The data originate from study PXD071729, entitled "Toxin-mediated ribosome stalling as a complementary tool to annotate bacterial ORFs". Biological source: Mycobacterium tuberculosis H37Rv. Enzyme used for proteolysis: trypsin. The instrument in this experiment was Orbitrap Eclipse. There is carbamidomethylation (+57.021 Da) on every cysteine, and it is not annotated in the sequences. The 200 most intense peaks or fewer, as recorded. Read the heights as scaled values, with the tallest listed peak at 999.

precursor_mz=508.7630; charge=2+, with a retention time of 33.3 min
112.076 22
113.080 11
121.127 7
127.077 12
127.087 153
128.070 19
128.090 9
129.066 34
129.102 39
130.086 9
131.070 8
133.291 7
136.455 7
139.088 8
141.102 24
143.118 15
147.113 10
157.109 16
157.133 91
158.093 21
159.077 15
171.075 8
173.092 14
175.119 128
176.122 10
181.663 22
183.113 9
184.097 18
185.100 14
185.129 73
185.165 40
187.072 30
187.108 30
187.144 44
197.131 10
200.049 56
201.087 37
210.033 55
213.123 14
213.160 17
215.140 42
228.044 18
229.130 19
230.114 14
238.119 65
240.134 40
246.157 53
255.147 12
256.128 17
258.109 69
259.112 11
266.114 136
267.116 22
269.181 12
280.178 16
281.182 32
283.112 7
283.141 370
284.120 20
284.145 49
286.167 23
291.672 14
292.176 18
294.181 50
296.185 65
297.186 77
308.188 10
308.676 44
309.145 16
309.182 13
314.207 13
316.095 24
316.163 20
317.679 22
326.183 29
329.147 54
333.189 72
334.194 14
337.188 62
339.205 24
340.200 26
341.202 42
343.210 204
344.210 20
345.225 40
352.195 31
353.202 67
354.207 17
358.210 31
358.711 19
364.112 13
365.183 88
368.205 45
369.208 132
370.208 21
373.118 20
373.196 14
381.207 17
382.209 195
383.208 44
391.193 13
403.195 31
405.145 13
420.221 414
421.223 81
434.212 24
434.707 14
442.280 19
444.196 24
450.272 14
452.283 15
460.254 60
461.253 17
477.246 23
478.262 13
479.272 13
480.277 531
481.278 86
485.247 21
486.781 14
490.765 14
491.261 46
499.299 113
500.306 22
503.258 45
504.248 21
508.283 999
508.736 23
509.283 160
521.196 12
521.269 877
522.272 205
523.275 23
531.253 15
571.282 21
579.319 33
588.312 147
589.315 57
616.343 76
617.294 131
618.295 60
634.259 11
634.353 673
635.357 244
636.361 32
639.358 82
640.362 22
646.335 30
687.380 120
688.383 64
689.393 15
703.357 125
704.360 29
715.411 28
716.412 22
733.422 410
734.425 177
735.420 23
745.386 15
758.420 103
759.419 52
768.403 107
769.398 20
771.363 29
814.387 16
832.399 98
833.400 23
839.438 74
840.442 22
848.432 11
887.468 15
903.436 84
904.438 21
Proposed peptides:
- IAEGM[Oxidation]GVPAR (confidence 90%)
PTMs: oxidation on M5; Monoisotopic mass: 1015.5121 Da; Mass error: -0.6 ppm; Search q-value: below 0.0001; Protein: Putative acetolactate synthase large subunit IlvX (ilvX, O53554); Location: 473-482; Protein's organism: Mycobacterium tuberculosis; Precursor neutral mass: 1015.511 Da
Labelled peaks: 157.109 = y1-H2O, 157.133 = a2, 158.093 = y1-NH3, 175.119 = y1, 176.122 = y1 M+1, 185.129 = b2, 229.130 = y2-NH3, 246.157 = y2, 326.183 = y3-NH3, 343.210 = y3, 344.210 = y3 M+1, 442.280 = y4, 499.299 = y5, 500.306 = y5 M+1, 639.358 = y7-CH4SO, 640.362 = y7-CH4SO M+1, 646.335 = y6, 703.357 = y7, 704.360 = y7 M+1, 768.403 = y8-CH4SO, 814.387 = y8-H2O, 832.399 = y8, 833.400 = y8 M+1, 839.438 = y9-CH4SO, 840.442 = y9-CH4SO M+1, 903.436 = y9, 904.438 = y9 M+1
Likely also present: AGEAVQDVAR, 2+, precursor 508.26. Ions: 129.066 = b2, 258.109 = b3, 329.147 = b4, 345.225 = y3, 460.254 = y4, 588.312 = y5, 687.380 = y6, 758.420 = y7